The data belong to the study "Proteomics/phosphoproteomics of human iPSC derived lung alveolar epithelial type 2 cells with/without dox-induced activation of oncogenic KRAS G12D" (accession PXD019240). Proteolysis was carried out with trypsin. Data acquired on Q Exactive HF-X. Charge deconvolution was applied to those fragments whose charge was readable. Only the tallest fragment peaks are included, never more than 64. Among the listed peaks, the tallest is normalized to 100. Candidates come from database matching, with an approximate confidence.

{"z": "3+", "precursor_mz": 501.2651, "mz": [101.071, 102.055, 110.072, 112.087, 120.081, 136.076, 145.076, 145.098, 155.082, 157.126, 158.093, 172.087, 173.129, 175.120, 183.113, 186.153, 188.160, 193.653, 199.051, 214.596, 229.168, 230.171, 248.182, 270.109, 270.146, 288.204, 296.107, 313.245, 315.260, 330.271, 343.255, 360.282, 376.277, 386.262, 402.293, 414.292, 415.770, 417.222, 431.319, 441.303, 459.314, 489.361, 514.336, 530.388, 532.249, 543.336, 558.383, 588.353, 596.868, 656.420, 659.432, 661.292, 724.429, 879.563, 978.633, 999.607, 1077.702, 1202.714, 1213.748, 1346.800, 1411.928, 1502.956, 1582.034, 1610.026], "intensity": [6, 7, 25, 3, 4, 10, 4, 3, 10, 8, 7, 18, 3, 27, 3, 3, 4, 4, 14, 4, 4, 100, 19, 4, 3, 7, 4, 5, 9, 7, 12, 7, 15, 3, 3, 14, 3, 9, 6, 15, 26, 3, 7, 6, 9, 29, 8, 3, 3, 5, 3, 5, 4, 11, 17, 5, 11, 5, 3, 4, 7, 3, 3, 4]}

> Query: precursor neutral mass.
(m/z − 1.00728) × 3 = 1500.773 Da.

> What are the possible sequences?
[+229.1629]-LAELNAEDQNR
Reliability: near certain
Other contenders: none found

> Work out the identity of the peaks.
Q immonium = 101.071; E immonium = 102.055; R-NH3 immonium = 112.087; y1-NH3 = 158.093; y1 = 175.120; tag ion = 230.171; a1 = 315.260; b1 = 343.255; b2 = 414.292; y3 = 417.222; y4 = 532.249; b3 = 543.336; b4 = 656.420; y5 = 661.292

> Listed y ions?
y1, y3, y4 and y5.

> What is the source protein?
Cyclin-dependent kinase inhibitor 1C (CDKN1C, P49918), residues 50 to 60.